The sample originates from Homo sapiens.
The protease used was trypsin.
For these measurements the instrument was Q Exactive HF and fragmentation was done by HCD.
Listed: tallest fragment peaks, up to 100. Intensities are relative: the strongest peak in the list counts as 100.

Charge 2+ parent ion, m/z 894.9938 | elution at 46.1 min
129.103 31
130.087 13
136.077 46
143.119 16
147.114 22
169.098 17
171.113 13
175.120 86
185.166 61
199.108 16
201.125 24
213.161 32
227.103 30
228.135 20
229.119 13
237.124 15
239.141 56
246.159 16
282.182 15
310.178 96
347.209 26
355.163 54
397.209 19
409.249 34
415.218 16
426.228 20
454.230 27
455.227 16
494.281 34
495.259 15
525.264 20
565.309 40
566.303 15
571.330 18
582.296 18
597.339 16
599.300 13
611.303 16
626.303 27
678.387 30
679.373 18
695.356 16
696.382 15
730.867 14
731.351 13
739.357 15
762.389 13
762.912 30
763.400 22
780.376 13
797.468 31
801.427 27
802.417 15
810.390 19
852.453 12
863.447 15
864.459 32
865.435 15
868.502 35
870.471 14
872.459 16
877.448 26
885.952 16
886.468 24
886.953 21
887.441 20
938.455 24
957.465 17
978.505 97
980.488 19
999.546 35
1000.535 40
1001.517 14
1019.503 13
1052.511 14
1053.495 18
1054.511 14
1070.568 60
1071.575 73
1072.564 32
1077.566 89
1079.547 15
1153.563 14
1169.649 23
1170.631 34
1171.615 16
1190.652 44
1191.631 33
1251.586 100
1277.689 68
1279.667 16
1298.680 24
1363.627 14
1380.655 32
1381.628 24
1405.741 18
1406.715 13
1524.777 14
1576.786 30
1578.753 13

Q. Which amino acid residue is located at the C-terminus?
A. It is arginine (R).

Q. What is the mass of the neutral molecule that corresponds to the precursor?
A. 1787.973 Da. Working: subtract the proton mass 1.00728 from the m/z, then multiply by 2.

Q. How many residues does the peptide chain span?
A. Residue count: 16.

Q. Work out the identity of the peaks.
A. {"y1": 175.120, "a2": 185.166, "b2": 213.161, "y2": 246.159, "y3": 347.209, "y4": 494.281, "b5-NH3": 495.259, "y5": 565.309, "b6-NH3": 582.296, "y6": 678.387, "y7": 864.459, "prec-NH3 2+": 886.468, "y8": 978.505, "y9": 1077.566, "y10": 1190.652, "y11": 1277.689, "y12": 1405.741, "y14": 1576.786}

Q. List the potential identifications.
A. VIGNQSLVNE[Carbamidomethyl]LAFTAR (90%)

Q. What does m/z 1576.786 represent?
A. Assignment for m/z 1576.786: y14, i.e. the last 14 residues (GNQSLVNELAFTAR), charge 1+.

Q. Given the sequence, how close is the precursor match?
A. Theoretical m/z 894.9838; mass error +11.2 ppm.